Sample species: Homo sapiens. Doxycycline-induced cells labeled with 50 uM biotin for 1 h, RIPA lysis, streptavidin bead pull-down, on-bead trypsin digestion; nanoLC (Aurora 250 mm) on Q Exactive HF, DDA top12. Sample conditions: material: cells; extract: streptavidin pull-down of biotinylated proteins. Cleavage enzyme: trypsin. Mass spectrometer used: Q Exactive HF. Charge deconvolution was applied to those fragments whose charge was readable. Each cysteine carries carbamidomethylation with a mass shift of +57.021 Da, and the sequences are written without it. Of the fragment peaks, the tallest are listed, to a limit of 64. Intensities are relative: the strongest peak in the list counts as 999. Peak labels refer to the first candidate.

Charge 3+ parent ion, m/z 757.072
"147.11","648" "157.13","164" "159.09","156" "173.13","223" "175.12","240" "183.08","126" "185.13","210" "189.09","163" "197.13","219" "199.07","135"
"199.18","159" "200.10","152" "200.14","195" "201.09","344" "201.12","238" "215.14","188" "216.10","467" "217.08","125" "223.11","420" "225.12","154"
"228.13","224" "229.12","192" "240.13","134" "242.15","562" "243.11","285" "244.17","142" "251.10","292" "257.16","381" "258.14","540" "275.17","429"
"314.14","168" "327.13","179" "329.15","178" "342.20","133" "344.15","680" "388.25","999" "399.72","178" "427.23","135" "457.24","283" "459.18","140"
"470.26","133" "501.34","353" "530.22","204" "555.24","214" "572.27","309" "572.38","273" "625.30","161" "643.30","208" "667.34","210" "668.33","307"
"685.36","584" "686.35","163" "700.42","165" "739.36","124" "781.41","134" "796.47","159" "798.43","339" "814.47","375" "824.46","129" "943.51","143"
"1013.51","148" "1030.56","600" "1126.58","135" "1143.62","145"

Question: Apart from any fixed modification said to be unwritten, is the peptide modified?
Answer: Nope.

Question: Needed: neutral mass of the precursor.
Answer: Computed: 2268.194 Da. Method: (m/z − 1.00728) × 3.

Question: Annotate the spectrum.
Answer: 147.11 y1+ +K, 275.17 y2+ +Q, 388.25 y3+ +I, 501.34 y4+ +I, 572.38 y5+ +A, 700.42 y6+ +Q, 814.47 y7+ +N, 943.51 y8+ +E, 1030.56 y9+ +S, 1143.62 y10+ +I, 216.10 b2+ +TN, 344.15 b3+ +Q, 457.24 b4+ +I, 572.27 b5+ +D, 685.36 b6+ +L, 798.43 b7+ +L, 1126.58 b10+ +QAE, 257.16 y2-H2O+, 258.14 y2-NH3+, 342.20 y6-NH3++, 1013.51 y9-NH3+, 199.07 b2-NH3+, 327.13 b3-NH3+, 555.24 b5-NH3+, 667.34 b6-H2O+, 668.33 b6-NH3+, 781.41 b7-NH3+, 157.13 int. AI-CO, 173.13 int. IS-CO, 183.08 int. AE-H2O, 185.13 int. AI, 189.09 int. SE-CO, 200.10 int. QA, 201.09 int. AE, 201.12 int. IS, 217.08 int. SE, 229.12 int. ID, 242.15 int. QI, 243.11 int. NQ, 314.14 int. NQA, 329.15 int. QAE, 427.23 int. NQAI, 459.18 int. SENQ

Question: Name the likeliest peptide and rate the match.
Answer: TNQIDLLQAEISENQAIIQK 0.99